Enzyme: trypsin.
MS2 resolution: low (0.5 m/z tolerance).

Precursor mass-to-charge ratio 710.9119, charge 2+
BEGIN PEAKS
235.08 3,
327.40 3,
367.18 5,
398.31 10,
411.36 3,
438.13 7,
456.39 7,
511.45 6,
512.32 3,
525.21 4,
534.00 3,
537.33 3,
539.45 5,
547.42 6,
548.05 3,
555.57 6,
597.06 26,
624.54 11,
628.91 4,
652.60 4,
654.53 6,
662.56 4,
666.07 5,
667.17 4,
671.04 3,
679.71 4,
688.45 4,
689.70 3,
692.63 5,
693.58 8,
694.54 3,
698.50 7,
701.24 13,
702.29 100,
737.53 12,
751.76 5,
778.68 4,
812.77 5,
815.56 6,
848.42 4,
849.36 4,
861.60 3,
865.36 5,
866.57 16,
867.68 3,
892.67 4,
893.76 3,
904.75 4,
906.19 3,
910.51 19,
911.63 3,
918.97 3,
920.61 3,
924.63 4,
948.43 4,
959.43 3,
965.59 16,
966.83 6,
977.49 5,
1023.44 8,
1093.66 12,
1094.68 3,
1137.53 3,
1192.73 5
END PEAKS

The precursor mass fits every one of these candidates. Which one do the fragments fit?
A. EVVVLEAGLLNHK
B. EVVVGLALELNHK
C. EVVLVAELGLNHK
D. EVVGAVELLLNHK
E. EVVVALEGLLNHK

Choice D, EVVGAVELLLNHK. Matching b and y ions: 10 for A, 9 for B, 9 for C, 15 for D and 10 for E.

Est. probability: 99%
Labelled peaks: 367.18 (b4-18), 398.31 (y3), 456.39 (b5), 511.45 (y4), 537.33 (b6-18), 555.57 (b6), 597.06 (y11(2+)), 624.54 (y5), 702.29 (precursor-18(2+)), 737.53 (y6), 866.57 (y7), 867.68 (y7 M+1), 892.67 (b9-18), 910.51 (b9), 911.63 (b9 M+1), 965.59 (y8), 1093.66 (y10), 1094.68 (y10 M+1), 1192.73 (y11)